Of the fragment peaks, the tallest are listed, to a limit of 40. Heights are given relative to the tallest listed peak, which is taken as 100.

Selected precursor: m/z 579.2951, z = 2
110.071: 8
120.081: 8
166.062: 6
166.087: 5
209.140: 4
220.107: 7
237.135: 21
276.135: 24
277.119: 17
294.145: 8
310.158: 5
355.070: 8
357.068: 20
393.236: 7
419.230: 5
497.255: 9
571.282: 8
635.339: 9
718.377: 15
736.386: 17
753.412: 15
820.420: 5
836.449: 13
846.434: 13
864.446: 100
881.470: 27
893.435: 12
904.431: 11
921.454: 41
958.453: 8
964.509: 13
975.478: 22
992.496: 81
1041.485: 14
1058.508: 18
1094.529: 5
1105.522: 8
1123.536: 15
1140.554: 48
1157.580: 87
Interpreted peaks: 166.087: y1 +F | 294.145: y2 +Q | 921.454: y7 | 1058.508: y8 +H | 237.135: b2 +VH | 393.236: b3 +R | 635.339: b5 +QN | 736.386: b6 +T | 864.446: b7 +Q | 992.496: b8 +Q | 276.135: y2-H2O | 277.119: y2-NH3 | 904.431: y7-NH3 | 1041.485: y8-NH3 | 718.377: b6-H2O | 846.434: b7-H2O | 975.478: b8-NH3 | 209.140: a2 | 836.449: a7 | 964.509: a8 | 1157.580: precursor | 110.071: Imm-H | 120.081: Imm-F
Suggested sequence: VHRQNTQQF
Reliability: confident, 99%
Modified residues: none | Formula: C49H76N18O15 | Explained intensity: 73% | Cleavages seen: 7 of 8 | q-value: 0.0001 | Protein: Exportin-6 (XPO6, Q96QU8) | Protein's organism: Homo sapiens | Neutral mass: 1156.576 Da

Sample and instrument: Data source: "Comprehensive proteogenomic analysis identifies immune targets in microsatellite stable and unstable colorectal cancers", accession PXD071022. The sample derives from Homo sapiens. Enzyme: none (no digestion step). MS used: Orbitrap Ascend.